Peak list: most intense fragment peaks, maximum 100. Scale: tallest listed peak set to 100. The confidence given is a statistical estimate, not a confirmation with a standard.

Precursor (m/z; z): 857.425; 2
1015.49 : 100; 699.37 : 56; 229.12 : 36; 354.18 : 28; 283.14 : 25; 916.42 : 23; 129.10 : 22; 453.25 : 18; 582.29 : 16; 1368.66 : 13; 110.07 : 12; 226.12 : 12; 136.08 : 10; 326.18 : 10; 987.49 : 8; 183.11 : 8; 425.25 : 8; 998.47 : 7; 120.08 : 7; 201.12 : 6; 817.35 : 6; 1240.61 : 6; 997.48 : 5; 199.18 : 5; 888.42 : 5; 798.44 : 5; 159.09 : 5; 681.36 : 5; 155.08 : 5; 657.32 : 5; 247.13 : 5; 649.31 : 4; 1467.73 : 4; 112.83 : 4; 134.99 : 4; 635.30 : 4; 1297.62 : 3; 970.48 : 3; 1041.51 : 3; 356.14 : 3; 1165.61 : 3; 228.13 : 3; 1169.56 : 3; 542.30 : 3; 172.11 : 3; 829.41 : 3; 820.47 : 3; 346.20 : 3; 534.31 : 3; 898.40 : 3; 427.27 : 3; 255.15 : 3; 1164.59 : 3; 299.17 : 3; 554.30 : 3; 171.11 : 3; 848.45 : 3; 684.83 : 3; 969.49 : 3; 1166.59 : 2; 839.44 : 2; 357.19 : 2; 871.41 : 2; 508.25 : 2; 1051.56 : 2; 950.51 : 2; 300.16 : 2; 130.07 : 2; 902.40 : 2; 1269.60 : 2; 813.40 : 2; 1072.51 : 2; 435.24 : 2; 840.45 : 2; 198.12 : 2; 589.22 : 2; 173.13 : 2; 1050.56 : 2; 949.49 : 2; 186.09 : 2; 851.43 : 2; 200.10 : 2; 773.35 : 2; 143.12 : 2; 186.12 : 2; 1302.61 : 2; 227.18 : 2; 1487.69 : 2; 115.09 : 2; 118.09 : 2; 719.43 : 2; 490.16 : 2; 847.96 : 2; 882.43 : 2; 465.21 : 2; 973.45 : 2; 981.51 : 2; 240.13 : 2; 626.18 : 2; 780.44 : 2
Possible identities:
- KNAIDDGCVVPGAGAVEV: 99%
Modifications: none
Monoisotopic mass: 1712.8403 Da
Explained intensity: 64%
Cleavages seen: 11 of 17
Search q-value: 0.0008
Protein match: T-complex protein 1 subunit zeta (CCT6A, P40227)
Protein positions: 399-416
Protein's organism: Homo sapiens
Interpreted peaks:
118.09 → y1
143.12 → internal AV-CO
155.08 → internal PG
171.11 → internal AV
186.09 → internal NA
200.10 → internal AGA
226.12 → b2-NH3
228.13 → internal GAV
229.12 → y2-H2O
247.13 → y2
283.14 → internal PGAG
299.17 → internal NAI
346.20 → y3
354.18 → internal PGAGA
427.27 → b4
453.25 → internal PGAGAV
508.25 → b10++
649.31 → b14++
657.32 → b6
681.36 → y8-H2O
684.83 → b15++
699.37 → y8
798.44 → y9
817.35 → b8
888.42 → a9
898.40 → b9-H2O
916.42 → b9
987.49 → a10
997.48 → b10-H2O
998.47 → b10-NH3
1015.49 → b10
1169.56 → b12
1240.61 → b13
1297.62 → b14
1368.66 → b15
1467.73 → b16

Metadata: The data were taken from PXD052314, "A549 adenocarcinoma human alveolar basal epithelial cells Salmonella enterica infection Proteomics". The study covers Escherichia coli and Homo sapiens. A549 cells infected with Salmonella enterica; MAPP proteasome-peptide isolation, proteasome pull-down and whole-cell extract; trypsin digestion for shotgun; label-free LC-MS/MS on Orbitrap Exploris 480. The sample: strain: A549; material: cells. No protease was used to prepare these peptides. The mass spectrometer used was Orbitrap Exploris 480, with HCD as the fragmentation method.